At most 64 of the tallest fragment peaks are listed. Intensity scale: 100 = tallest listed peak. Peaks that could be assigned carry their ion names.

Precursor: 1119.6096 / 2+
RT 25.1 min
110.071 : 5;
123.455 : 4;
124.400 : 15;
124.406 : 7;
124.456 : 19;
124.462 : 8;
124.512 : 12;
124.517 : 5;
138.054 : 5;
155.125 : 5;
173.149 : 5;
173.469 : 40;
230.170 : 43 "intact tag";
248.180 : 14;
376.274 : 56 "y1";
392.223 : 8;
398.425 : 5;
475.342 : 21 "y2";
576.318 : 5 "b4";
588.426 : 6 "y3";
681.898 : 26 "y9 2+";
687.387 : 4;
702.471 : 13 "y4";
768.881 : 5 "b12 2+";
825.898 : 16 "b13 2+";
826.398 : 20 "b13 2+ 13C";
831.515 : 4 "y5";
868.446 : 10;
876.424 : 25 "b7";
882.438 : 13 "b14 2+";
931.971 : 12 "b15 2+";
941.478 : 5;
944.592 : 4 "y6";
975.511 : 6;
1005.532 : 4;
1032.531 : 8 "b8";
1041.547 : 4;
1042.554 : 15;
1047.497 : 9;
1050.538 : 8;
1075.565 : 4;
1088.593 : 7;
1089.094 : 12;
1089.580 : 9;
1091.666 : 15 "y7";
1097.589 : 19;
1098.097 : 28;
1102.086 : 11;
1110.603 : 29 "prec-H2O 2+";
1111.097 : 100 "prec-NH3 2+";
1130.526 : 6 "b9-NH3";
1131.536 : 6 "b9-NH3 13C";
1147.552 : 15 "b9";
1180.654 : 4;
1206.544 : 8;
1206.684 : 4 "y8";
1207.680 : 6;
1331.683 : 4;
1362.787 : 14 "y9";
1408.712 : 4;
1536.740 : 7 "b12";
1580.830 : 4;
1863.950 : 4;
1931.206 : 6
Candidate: (tmt)-GTTSANDRDFLENIVK(tmt), probability 0.99
Mods: a TMT 6/10/11-plex tag on the N-terminus and a TMT 6/10/11-plex tag on K16 | Formula: C91[13C]8H162N24[15N]2O32 | Theoretical neutral mass: 2237.2058 Da | Matched intensity: 57% | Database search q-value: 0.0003 | Residues whose order the peaks leave open: G1-S4, A5-D7

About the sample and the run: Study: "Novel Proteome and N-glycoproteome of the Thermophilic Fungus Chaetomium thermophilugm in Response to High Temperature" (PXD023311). The origin of the sample is Thermochaetoides thermophila. Sample conditions: strain: CGMCC 3.17990; material: mycelium; medium: CCM medium; time: 3 days growth; temperature: 30, 50 and 55 °C mixed in one TMT set; fraction: 18. The digest was prepared with trypsin. Instrument: Q Exactive Plus (fragmentation by HCD).